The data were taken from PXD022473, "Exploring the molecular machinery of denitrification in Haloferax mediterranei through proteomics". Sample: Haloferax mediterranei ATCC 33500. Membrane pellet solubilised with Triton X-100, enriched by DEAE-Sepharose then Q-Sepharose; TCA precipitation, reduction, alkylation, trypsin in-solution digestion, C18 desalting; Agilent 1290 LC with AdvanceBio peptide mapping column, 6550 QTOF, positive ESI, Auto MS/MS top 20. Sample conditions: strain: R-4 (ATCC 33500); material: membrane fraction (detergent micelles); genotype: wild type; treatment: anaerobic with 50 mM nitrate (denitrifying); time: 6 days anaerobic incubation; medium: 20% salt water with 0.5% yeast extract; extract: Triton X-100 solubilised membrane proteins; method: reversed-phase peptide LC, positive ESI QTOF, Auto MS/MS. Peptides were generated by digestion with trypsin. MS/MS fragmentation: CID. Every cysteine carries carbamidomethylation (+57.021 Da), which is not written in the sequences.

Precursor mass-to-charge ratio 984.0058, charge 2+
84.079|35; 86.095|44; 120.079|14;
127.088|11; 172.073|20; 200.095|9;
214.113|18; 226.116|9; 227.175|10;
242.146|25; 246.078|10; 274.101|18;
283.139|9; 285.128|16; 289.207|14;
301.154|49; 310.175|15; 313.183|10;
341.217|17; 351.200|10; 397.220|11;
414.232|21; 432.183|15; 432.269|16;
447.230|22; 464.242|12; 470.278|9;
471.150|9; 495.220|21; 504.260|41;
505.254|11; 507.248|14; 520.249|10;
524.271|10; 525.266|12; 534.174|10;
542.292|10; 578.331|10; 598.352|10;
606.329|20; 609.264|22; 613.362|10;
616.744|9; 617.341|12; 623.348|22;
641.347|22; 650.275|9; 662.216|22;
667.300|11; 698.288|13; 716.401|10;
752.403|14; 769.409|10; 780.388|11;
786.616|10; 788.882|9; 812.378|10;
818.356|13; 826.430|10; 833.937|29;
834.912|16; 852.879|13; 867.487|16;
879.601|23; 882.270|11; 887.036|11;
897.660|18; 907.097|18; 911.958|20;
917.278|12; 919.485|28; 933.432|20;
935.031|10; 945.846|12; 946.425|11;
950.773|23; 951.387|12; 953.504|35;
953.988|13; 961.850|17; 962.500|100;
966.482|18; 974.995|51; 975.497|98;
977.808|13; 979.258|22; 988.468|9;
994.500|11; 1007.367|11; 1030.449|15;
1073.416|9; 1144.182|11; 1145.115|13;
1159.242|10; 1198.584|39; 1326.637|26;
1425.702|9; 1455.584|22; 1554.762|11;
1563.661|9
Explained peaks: 84.079 = imm K-NH3, 86.095 = imm L/I, 120.079 = imm F, 283.139 = b2-H2O, 301.154 = b2, 310.175 = y2, 341.217 = int(LQV), 414.232 = b3, 447.230 = y3, 504.260 = y4, 525.266 = b4-NH3, 542.292 = b4, 617.341 = y5, 623.348 = b5-H2O, 716.401 = y6, 752.403 = b6-NH3, 769.409 = b6, 826.430 = b7, 833.937 = y14++, 919.485 = y15++, 974.995 = parent-H2O++, 975.497 = parent-NH3++, 994.500 = y8, 1198.584 = y10, 1326.637 = y11, 1425.702 = y12
Suggested sequence: EK[Carbamyl]LQVQGFYDVLGHYK
Assignment confidence: 85%
Other candidates: none
Modifications: carbamylation on K2
Molecular formula: C91H135N23O26
Calculated mass: 1965.9949 Da
Precursor error: +1.1 ppm
Share of listed intensity explained: 37%
Source protein: HEAT repeat domain-containing protein (HFX_1018, I3R3C6)
Organism: Haloferax mediterranei